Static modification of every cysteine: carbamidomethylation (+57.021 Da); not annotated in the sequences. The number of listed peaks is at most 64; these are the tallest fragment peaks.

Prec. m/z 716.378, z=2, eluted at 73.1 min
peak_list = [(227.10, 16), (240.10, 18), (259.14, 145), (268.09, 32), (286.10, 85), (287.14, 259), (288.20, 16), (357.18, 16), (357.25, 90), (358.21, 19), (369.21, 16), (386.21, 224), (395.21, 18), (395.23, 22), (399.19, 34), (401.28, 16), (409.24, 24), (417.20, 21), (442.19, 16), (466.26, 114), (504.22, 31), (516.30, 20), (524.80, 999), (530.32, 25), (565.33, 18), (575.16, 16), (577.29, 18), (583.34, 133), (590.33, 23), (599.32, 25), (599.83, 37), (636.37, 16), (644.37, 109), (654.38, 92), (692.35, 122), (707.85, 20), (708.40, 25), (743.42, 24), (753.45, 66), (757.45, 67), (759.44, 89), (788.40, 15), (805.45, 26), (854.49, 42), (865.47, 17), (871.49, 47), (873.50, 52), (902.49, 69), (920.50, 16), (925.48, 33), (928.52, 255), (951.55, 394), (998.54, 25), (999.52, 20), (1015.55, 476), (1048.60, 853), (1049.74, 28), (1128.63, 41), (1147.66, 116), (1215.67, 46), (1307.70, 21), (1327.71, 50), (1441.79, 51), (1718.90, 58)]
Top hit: DTSLSGNLNELLR [0.99]
Calculated mass: 1430.7365 Da | Observed mass: 1430.741 Da | Residues the ladder does not order: D1-T2, L12-R13
Marked peaks: y2 (288.20), y3 (401.28), y4 (530.32), y5 (644.37), y6 (757.45), y7 (871.49), y8 (928.52), y9 (1015.55), y10 (1128.63), y11 (1215.67), b4 (417.20), y11-H2O²⁺ (599.32), y11-NH3²⁺ (599.83), b3-H2O (286.10), b4-H2O (399.19), prec-NH3²⁺ (707.85), internal LNE (357.18)
Apparently also in the isolation window: LALENYLAALQADPPRPHR (3+), giving y4 (565.33), y6 (759.44), y13 (1441.79), y15 (1718.90)

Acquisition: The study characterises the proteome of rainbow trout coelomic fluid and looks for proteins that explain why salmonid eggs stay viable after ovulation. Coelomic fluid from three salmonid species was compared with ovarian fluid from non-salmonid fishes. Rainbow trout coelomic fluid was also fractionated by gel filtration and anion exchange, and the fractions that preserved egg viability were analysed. The peptides come from proteins digested with trypsin. The peptides were measured on timsTOF Pro.